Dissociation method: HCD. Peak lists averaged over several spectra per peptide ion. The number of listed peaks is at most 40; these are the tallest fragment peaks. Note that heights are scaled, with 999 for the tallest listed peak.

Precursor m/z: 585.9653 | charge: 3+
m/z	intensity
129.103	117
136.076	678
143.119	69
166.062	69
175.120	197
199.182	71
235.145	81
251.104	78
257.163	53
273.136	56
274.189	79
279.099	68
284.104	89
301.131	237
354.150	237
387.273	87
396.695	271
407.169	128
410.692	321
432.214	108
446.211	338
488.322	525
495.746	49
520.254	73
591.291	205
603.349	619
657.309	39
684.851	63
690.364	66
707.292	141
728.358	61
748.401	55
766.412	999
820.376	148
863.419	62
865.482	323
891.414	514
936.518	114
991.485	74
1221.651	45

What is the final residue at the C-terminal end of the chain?
R = arginine.

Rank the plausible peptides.
1. YHPHGDLAVYDTIVR, high, 99%

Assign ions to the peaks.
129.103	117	n/a
136.076	678	immonium Y
143.119	69	n/a
166.062	69	n/a
175.120	197	y1
199.182	71	n/a
235.145	81	n/a
251.104	78	int YD-CO
257.163	53	y2-NH3
273.136	56	a2
274.189	79	y2
279.099	68	int YD
284.104	89	n/a
301.131	237	b2
354.150	237	b6^2
387.273	87	y3
396.695	271	n/a
407.169	128	int PHGD
410.692	321	b7^2
432.214	108	n/a
446.211	338	b8^2
488.322	525	y4
495.746	49	b9^2
520.254	73	int PHGDL
591.291	205	int PHGDLA
603.349	619	y5
657.309	39	n/a
684.851	63	n/a
690.364	66	n/a
707.292	141	b6
728.358	61	n/a
748.401	55	y6-H2O
766.412	999	y6
820.376	148	b7
863.419	62	a8
865.482	323	y7
891.414	514	b8
936.518	114	y8
991.485	74	n/a
1221.651	45	y11

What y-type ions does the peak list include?
y1, y2, y3, y4, y5, y6, y7, y8 and y11.